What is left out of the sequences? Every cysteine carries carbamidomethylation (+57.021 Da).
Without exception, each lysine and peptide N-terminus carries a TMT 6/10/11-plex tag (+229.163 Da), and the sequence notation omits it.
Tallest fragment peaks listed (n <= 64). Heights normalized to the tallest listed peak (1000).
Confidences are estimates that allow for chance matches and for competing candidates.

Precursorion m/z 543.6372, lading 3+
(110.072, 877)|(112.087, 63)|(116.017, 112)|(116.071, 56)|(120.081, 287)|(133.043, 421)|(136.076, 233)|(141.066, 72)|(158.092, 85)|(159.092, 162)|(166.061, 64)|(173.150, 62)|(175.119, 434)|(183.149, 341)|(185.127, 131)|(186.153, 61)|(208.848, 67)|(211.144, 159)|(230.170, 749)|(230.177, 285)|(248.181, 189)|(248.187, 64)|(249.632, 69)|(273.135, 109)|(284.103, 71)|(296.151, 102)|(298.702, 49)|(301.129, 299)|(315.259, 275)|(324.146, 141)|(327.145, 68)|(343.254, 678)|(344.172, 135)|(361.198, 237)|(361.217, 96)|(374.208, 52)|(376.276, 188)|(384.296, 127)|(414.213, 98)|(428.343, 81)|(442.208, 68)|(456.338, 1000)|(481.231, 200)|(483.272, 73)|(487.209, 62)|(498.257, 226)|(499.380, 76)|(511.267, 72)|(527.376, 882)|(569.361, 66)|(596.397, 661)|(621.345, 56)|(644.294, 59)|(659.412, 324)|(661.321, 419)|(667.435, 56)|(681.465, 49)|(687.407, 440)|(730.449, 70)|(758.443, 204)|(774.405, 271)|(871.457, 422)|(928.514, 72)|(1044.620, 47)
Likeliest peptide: ILACAPLYHWR
Posterior probability: 0.99
Modified residues: only the fixed ones
Elemental formula: C74[13C]4H118N19[15N]O16S
Calculated monoisotopic mass: 1627.8860 Da
Precursor mass error: +2.3 ppm
Explained intensity: 78%
Backbone bonds with an ion: 10 of 10
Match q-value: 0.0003
Source protein: Integrin alpha-V (ITGAV, P06756)
Protein positions: 135-145
Neutral mass: 1627.890 Da
Fragment ions:
| m/z | ion |
|---|---|
| 110.072 | imm(H) |
| 112.087 | imm(R-17) |
| 133.043 | imm(C(cam)) |
| 136.076 | imm(Y) |
| 158.092 | y1-17 |
| 159.092 | imm(W) |
| 175.119 | y1 |
| 183.149 | int PL-28 |
| 185.127 | int LA |
| 211.144 | int PL |
| 230.170 | tag ion |
| 249.632 | y3^2 |
| 273.135 | int YH-28 |
| 296.151 | int HW-28 |
| 301.129 | int YH |
| 315.259 | a1 |
| 324.146 | int HW |
| 343.254 | b1 |
| 344.172 | y2-17 |
| 361.198 | y2 |
| 374.208 | int PLY |
| 414.213 | int LYH |
| 428.343 | a2 |
| 442.208 | int CAPL |
| 456.338 | b2 |
| 481.231 | y3-17 |
| 487.209 | int YHW |
| 498.257 | y3 |
| 499.380 | a3 |
| 511.267 | int PLYH |
| 527.376 | b3 |
| 644.294 | y4-17 |
| 659.412 | a4 |
| 661.321 | y4 |
| 687.407 | b4 |
| 730.449 | a5 |
| 758.443 | b5 |
| 774.405 | y5 |
| 871.457 | y6 |

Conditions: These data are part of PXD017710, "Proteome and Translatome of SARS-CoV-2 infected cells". The biological source of the sample is Homo sapiens. Conditions of this sample: run type: fraction series; material: cells; fraction: 8. The peptides result from digestion with trypsin. Run on Q Exactive HF, fragmented with HCD.